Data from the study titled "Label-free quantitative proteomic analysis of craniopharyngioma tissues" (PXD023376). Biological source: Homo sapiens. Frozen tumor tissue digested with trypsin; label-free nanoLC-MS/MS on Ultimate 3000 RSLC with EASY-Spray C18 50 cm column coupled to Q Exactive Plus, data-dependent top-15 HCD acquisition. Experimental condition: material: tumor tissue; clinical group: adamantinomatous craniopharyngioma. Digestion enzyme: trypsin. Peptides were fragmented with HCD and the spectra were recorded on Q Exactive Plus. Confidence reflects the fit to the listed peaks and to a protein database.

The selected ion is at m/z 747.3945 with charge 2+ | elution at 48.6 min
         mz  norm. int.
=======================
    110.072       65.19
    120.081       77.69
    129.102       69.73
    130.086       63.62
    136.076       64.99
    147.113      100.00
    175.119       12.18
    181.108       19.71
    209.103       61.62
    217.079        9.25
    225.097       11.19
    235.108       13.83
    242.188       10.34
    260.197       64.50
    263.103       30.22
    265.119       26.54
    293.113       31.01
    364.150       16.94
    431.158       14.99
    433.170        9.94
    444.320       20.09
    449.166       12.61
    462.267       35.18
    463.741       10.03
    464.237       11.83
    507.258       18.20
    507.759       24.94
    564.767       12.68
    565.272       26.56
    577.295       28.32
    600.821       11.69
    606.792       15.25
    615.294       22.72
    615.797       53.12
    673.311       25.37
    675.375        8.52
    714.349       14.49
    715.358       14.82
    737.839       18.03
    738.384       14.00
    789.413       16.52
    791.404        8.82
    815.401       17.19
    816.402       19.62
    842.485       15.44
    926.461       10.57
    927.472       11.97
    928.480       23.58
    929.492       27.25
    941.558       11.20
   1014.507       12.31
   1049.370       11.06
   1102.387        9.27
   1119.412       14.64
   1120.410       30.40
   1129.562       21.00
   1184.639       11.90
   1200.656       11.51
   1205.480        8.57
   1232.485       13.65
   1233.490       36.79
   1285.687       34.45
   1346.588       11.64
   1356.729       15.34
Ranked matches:
1. HATNEVAQLIQGGR, high, 85%
PTMs: none
Formula: C62H104N22O21
Calculated monoisotopic mass: 1492.7746 Da
Precursor error: -0.1 ppm
Backbone bonds with an ion: 6 of 13
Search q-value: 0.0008
Source protein: Mitochondrial pyruvate carrier 1 (MPC1, Q9Y5U8)
Residues: 84-97
Protein's organism: Homo sapiens
Fragment ions:
mz,ion
110.072,imm. H
175.119,y1
181.108,a2
209.103,b2
738.384,precursor-H2O 2+
842.485,y8
941.558,y9
1184.639,y11
1285.687,y12
1356.729,y13